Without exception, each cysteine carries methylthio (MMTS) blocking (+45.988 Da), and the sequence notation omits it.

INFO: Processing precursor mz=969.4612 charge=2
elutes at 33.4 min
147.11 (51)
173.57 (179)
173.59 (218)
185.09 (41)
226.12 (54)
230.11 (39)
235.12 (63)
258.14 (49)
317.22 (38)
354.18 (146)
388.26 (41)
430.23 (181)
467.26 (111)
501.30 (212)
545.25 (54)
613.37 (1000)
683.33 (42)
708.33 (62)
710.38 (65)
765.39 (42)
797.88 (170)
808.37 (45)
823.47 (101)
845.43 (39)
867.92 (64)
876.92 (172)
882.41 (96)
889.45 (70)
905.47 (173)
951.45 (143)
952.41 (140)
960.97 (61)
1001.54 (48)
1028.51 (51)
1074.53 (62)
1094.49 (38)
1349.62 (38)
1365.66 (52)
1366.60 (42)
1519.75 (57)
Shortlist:
1. NAPHSTAEEGVEGSAPSLGK	0.90
Formula: C80H128N24O32
Monoisotopic mass: 1936.9126 Da
Mass error: -2.5 ppm
Explained intensity: 17%
Backbone bonds with an ion: 8 of 19
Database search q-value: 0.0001
Order not shown by the fragments: N1-A2, P3-E9, G10-V11, E12-S14, P16-S17
Peaks accounted for:
m/z 147.11: y1
m/z 317.22: y3
m/z 501.30: y5
m/z 845.43: y9
m/z 867.92: b18 2+
m/z 876.92: y18 2+
m/z 960.97: precursor-NH3 2+
m/z 1001.54: y11
m/z 1366.60: b14

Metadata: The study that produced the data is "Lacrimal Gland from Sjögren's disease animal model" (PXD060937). Sample from Mus musculus. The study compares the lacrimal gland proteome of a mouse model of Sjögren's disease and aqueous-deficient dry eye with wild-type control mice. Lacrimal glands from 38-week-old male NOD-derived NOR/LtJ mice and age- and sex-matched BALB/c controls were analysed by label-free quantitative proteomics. Experimental condition: material: lacrimal gland; strain: BALB/c; health: healthy control; time: 38 weeks of age; extract: urea lysate, S-Trap tryptic digest. Cleavage enzyme: trypsin. The peptide ions were fragmented by HCD; the mass spectrometer was Orbitrap Fusion ETD.